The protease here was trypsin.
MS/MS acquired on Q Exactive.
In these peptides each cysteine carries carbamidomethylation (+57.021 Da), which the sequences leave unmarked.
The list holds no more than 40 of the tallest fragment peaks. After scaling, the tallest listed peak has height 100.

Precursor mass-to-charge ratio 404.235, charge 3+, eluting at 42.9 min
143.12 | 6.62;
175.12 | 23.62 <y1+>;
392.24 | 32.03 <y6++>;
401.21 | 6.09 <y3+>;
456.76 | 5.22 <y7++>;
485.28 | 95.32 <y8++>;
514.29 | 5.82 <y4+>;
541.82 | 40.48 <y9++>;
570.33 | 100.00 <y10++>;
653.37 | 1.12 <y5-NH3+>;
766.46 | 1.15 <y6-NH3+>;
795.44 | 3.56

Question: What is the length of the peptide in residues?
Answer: The peptide is 11 residues long.

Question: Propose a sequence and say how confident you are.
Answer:
* AGLGEIRLPER, firm, 99%

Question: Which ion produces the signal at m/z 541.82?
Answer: Ion y9++ is the peak at m/z 541.82: the last 9 residues (LGEIRLPER), charge 2+.

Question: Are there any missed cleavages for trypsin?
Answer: 1, located after R7.